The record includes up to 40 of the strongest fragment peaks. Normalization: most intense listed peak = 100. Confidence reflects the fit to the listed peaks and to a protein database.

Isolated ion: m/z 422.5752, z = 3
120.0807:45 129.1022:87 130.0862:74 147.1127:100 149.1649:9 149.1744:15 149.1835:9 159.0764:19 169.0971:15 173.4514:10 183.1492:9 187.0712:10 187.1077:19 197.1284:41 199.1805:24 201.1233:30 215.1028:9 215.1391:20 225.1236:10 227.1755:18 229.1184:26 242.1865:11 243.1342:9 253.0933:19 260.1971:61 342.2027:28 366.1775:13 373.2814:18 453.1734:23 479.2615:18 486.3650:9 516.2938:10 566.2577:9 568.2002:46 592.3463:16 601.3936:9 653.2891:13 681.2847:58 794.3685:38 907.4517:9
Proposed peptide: VDAEHN(deam)LLLIK - 0.90
Calculated monoisotopic mass: 1264.7027 Da; Precursor error: +0.8 ppm; Bonds covered: 5 of 10; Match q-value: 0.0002; Source protein: Large ribosomal subunit protein uL3 (rplC, Q8RIF5); Order not fixed by the main ion series: V1-D2, A3-L7
Matched peaks:
147.1127	y1 +K
260.1971	y2 +I
373.2814	y3 +L
486.3650	y4 +L
215.1028	b2 +VD
129.1022	y1-H2O
130.0862	y1-NH3
242.1865	y2-H2O
187.1077	a2
342.2027	internal-N(deam)LL
366.1775	internal-HN(deam)L
453.1734	internal-DAEH
479.2615	internal-HN(deam)LL

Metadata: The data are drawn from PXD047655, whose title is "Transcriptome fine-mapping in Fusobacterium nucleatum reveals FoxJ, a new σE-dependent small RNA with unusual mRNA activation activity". The specimen is from Fusobacterium nucleatum subsp. nucleatum ATCC 23726. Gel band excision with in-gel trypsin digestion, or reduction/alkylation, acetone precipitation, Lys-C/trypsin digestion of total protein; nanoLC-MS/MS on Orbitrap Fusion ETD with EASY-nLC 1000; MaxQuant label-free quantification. The sample: strain: ATCC 23726; material: cells; genome: NZ_CP028109.1. Protein cleavage by trypsin. Recorded with HCD fragmentation (instrument: Orbitrap Fusion).